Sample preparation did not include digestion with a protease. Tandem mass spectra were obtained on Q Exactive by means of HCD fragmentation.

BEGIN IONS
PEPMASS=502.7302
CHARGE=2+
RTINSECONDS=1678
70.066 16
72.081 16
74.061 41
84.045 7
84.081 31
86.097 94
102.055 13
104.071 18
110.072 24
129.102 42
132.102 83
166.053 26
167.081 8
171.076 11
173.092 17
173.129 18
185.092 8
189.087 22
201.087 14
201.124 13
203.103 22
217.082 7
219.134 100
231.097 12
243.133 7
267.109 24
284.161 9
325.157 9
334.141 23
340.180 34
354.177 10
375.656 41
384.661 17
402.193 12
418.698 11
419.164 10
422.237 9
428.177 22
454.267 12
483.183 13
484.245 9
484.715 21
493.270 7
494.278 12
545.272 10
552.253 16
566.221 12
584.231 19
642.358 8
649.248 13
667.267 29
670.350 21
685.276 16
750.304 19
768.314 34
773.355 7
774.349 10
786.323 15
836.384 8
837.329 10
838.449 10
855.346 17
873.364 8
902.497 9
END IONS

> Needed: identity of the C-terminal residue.
That is leucine or isoleucine (L/I).

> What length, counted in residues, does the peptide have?
9 residues.

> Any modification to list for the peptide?
No modification to report.

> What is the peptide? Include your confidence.
HESETTTSL
Confidence: confident

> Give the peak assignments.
[(132.102, "y1"), (219.134, "y2"), (267.109, "b2"), (483.183, "b4"), (584.231, "b5"), (685.276, "b6"), (786.323, "b7"), (873.364, "b8"), (201.124, "y2-H2O"), (566.221, "b5-H2O"), (667.267, "b6-H2O"), (334.141, "b6-H2O(2+)"), (768.314, "b7-H2O"), (384.661, "b7-H2O(2+)"), (855.346, "b8-H2O"), (428.177, "b8-H2O(2+)"), (171.076, "internal TS-H2O"), (185.092, "internal TT-H2O"), (189.087, "internal TS"), (203.103, "internal TT"), (217.082, "internal ES"), (231.097, "internal ET"), (74.061, "Imm-T"), (84.045, "Imm-E-H2O"), (86.097, "Imm-L/I"), (102.055, "Imm-E"), (110.072, "Imm-H")]

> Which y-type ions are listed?
y1 and y2.

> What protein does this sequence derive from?
Single-stranded DNA-binding protein, mitochondrial (SSBP1, Q04837), residues 16 to 24.

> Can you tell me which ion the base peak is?
Ion: y2. m/z: 219.134. Corresponds to the last 2 residues (SL), charge 1+.

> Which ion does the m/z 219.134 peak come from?
At m/z 219.134 the ion is y2, which denotes the last 2 residues (SL), charge 1+.